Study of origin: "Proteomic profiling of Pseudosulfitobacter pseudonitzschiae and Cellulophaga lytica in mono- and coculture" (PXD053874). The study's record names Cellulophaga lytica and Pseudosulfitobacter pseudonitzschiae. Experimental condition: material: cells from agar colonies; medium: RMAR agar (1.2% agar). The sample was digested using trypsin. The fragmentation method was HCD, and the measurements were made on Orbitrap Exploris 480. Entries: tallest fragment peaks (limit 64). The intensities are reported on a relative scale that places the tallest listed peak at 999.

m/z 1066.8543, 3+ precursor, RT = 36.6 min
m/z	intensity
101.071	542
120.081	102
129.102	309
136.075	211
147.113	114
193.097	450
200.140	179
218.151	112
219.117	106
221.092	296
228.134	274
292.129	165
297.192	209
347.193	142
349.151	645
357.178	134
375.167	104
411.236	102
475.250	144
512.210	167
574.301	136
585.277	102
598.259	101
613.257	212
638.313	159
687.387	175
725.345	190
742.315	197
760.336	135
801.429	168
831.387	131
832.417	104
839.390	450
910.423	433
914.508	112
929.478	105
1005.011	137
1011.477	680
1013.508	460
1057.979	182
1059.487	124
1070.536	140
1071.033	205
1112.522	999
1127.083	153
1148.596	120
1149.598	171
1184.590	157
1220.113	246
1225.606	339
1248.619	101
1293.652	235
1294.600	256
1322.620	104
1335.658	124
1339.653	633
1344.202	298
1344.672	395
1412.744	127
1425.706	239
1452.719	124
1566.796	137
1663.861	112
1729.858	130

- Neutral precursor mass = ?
  The expression (m/z − 1.00728) × 3 evaluates to 3197.541 Da.

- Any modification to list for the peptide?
  No.

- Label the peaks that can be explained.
  y1 +K at 147.113, y2 +A at 218.151, y3 +E at 347.193, y4 +Q at 475.250, y5 +Y at 638.313, y6 +S at 725.345, y7 +N at 839.390, y8 +A at 910.423, y9 +T at 1011.477, y10 +T at 1112.522, y11 +L at 1225.606, y12 +N at 1339.653, y13 +I at 1452.719, y14 +N at 1566.796, y15 +Y at 1729.858, y16(2+) +K at 929.478, y18(2+) +PA at 1013.508, y19(2+) +N at 1070.536, y20(2+) +I at 1127.083, y21(2+) +D at 1184.590, y22(2+) +A at 1220.113, y23(2+) +F at 1293.652, y25(2+) +YT at 1425.706, b2 +GY at 221.092, b3 +Q at 349.151, b4 +Y at 512.210, b5 +T at 613.257, b6 +F at 760.336, b9 +ADI at 1059.487, y1-18 at 129.102, y2-18 at 200.140, y12-17 at 1322.620, y18-17(2+) at 1005.011, y24-17(2+) at 1335.658, b6-18 at 742.315, a2 at 193.097, int(IN) at 228.134, int(YQ) at 292.129, int(PAK) at 297.192, int(NPAK) at 411.236, int(PAKYN) at 574.301, int(PAKYNI) at 687.387, immonium Q at 101.071, immonium F at 120.081, immonium Y at 136.075, y19(2+) M+1 at 1071.033

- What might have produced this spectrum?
  GYQYTFADINPAKYNINLTTANSYQEAK, almost certain

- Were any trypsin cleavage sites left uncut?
  No cut occurred after K13, so the count is 1.

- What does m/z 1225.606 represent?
  Ion y11 is the peak at m/z 1225.606: the last 11 residues (LTTANSYQEAK), charge 1+.

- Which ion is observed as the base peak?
  The peak at m/z 1112.522 is assigned to y10, which represents the last 10 residues (TTANSYQEAK), charge 1+.